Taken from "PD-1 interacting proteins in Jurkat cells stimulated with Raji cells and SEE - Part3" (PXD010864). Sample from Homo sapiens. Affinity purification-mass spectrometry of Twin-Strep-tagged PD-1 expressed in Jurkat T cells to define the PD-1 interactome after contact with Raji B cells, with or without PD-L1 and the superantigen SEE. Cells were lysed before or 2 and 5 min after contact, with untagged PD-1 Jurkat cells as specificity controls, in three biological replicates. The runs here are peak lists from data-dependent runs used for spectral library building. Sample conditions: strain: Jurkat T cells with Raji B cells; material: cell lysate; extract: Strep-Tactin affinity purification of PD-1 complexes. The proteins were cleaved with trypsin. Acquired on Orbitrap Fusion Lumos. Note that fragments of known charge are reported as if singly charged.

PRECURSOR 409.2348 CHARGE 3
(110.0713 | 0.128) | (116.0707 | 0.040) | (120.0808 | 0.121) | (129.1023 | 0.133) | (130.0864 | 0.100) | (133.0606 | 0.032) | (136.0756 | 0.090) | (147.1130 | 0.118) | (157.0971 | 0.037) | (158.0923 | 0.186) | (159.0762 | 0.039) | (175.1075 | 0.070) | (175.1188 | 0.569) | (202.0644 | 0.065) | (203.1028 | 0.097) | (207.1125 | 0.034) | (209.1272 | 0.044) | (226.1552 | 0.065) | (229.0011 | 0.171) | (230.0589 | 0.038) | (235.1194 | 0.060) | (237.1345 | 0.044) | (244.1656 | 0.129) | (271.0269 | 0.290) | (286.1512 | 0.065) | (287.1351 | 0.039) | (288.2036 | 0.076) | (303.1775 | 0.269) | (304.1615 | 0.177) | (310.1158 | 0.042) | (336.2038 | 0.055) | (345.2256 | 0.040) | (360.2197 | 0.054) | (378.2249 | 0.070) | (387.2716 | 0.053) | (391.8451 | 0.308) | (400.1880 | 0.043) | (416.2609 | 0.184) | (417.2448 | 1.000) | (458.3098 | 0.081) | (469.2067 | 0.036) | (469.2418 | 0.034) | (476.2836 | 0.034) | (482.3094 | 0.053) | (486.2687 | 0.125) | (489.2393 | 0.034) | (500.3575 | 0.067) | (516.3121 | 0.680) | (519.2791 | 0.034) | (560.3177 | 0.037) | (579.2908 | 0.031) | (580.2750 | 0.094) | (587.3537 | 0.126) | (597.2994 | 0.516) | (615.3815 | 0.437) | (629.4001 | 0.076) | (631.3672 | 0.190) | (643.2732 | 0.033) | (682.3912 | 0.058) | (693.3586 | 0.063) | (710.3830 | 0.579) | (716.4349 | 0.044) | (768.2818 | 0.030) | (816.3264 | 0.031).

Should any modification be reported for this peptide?
No modifications to list.

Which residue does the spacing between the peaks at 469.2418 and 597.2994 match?
For a gap of 128.0576, the match is glutamine (Q), with residue mass 128.0586.

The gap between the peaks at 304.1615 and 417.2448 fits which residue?
The gap is 113.0833, which matches leucine or isoleucine (L/I), residue mass 113.0841.

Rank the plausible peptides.
KPQDQLVIER
Conf.: 0.99
Alternative assignments: none found

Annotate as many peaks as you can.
[(158.09, "y1-NH3"), (175.12, "y1"), (209.13, "y3^2"), (226.16, "b2"), (286.15, "y2-H2O"), (287.14, "y2-NH3"), (304.16, "y2"), (336.20, "b3-H2O"), (417.24, "y3"), (469.21, "PQDQ internal"), (469.24, "b4"), (516.31, "y4"), (579.29, "b5-H2O"), (580.28, "b5-NH3"), (597.30, "b5"), (629.40, "y5"), (682.39, "a6"), (693.36, "b6-NH3"), (710.38, "b6")]

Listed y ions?
y1, y2, y3, y4 and y5.

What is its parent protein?
LIM domain only protein 7 (LMO7, Q8WWI1), residues 1337 to 1346.